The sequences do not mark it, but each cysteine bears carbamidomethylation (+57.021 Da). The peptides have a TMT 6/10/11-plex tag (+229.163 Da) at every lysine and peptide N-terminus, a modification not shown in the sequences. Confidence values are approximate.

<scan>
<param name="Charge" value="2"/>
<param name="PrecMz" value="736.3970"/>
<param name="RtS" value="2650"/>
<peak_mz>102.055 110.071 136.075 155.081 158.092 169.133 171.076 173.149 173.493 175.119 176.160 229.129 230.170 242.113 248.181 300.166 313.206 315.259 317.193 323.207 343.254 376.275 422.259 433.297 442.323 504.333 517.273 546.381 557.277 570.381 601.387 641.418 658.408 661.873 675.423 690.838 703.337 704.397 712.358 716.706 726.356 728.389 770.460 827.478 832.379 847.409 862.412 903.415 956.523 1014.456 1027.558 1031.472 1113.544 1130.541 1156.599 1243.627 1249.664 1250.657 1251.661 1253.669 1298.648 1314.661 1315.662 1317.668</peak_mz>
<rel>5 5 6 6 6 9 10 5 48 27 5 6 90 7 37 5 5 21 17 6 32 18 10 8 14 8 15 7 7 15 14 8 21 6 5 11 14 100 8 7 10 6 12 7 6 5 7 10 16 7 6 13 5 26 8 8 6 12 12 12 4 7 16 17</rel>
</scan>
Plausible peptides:
  M[Oxidation]YQEEGLK (0.90)
PTMs: oxidation on M1 | Formula: C59[13C]8H108N12[15N]2O20S | Theoretical neutral mass: 1470.7794 Da | Share of listed intensity explained: 29% | Backbone bonds with an ion: 3 of 7 | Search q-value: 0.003
What each peak is: 376.275 (y1) | 546.381 (y3) | 675.423 (y4) | 658.408 (y4-NH3) | 862.412 (b5-CH4SO) | 704.397 (precursor-CH4SO^2) | 102.055 (imm E) | 136.075 (imm Y) | 230.170 (intact tag)
Looks chimeric with: IVQAEGEAEAAR [z=2] - 175.119 (y1) | 317.193 (y3) | 442.323 (b2) | 517.273 (y5) | 570.381 (b3) | 641.418 (b4) | 703.337 (y7) | 770.460 (b5) | 827.478 (b6) | 832.379 (y8) | 903.415 (y9) | 956.523 (b7) | 1027.558 (b8) | 1031.472 (y10) | 1130.541 (y11) | 1156.599 (b9)

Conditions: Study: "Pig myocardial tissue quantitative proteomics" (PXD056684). The specimen is from Sus scrofa domesticus. The sample: strain: Large White; material: myocardial tissue. The digestion used trypsin. Acquisition details: instrument Orbitrap Fusion, fragmentation HCD.